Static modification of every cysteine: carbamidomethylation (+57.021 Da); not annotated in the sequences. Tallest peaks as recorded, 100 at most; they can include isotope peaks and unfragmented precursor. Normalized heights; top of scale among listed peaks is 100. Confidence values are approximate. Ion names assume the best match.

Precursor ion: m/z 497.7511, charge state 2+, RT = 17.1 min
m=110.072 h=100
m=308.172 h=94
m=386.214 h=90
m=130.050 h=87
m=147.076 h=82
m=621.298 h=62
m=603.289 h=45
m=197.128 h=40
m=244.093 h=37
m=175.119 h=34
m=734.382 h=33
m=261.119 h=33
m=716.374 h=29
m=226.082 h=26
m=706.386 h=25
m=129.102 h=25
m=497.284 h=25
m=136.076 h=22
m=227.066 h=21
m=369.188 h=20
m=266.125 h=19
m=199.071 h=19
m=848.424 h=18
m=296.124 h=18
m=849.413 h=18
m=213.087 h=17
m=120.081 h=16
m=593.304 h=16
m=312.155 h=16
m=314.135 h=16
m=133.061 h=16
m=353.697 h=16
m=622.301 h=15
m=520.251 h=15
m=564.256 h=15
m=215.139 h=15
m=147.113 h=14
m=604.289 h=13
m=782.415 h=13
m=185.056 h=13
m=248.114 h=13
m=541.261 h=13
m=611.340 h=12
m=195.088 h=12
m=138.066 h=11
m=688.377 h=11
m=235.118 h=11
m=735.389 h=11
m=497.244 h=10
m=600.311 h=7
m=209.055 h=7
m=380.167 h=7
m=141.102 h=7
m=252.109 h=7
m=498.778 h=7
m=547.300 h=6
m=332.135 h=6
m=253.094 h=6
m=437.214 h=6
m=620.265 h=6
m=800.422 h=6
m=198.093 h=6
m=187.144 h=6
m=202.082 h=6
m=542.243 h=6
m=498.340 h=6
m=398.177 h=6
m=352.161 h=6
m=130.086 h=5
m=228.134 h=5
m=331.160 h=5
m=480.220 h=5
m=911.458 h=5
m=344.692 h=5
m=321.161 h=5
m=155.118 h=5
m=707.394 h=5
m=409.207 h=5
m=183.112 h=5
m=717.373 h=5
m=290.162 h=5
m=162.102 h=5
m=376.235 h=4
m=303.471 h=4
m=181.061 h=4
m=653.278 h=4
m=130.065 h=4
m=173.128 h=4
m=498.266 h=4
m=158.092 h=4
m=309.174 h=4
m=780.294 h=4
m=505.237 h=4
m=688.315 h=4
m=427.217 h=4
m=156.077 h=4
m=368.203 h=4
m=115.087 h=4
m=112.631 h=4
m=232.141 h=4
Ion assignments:
147.08 y1 +Q
261.12 y2 +N
308.17 b3 +LGH
520.25 b5 +PD
621.30 b6 +T
734.38 b7 +L
848.42 b8 +N
130.05 y1-17
244.09 y2-17
290.16 b3-18
603.29 b6-18
716.37 b7-18
593.30 a6
706.39 a7
187.14 internal-TL-28
195.09 internal-GH
197.13 internal-TL-18
213.09 internal-PD
215.14 internal-TL
228.13 internal-LN
235.12 internal-HP
296.12 internal-PDT-18
314.14 internal-PDT
427.22 internal-PDTL
541.26 internal-PDTLN
110.07 imm H
309.17 b3 M+1
604.29 b6-18 M+1
622.30 b6 M+1
707.39 a7 M+1
717.37 b7-18 M+1
735.39 b7 M+1
Plausible peptides:
- LGHPDTLNQ (98%)
Chemical formula: C42H67N13O15
Calculated monoisotopic mass: 993.4880 Da
Mass error: -0.3 ppm
Observed mass: 993.488 Da
Peptide ends: one end was not made by the enzyme
Residues whose order the peaks leave open: L1-H3, P4-D5

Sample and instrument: The sample was prepared from Homo sapiens. Conditions of this sample: material: sputum. The proteins were cleaved with trypsin. Measured on Q Exactive HF.